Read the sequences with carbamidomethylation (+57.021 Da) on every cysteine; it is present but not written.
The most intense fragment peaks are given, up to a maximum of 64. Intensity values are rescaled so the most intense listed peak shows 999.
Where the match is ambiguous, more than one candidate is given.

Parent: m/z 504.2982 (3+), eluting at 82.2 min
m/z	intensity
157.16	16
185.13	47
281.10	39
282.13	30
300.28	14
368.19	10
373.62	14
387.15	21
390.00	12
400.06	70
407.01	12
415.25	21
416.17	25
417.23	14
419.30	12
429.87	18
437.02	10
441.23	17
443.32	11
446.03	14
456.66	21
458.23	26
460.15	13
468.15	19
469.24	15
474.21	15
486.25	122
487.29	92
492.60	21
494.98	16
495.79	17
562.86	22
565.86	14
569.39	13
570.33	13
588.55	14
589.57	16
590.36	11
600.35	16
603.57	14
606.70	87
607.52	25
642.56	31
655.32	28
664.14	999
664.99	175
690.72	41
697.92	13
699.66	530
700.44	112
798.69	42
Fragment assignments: 798.69 = y_7, 400.06 = y_7^2, 562.86 = y_10^2 +VNL, 606.70 = y_11^2 +S, 664.14 = y_12^2 +D, 699.66 = y_13^2 +A, 185.13 = b_2 +IA, 387.15 = b_4 +DS, 486.25 = b_5 +V, 458.23 = a_5
Sequence: IADSVNLPLDVVKK - 0.99
PTMs: none
Theoretical neutral mass: 1509.8766 Da
Precursor error: -2.6 ppm
Explained intensity: 65%
Neutral mass: 1509.873 Da
Order not shown by the fragments: N6-L7, P8-K14

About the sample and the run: organism=Homo sapiens. Sample details: strain: CAL-51; material: cell lysate immunoprecipitate; health: breast carcinoma; treatment: control IgG; extract: SDS-PAGE gel band above 170 kDa. The digestion used trypsin. Spectrometer: LTQ Orbitrap Elite. MS2 resolution: low (0.5 m/z tolerance).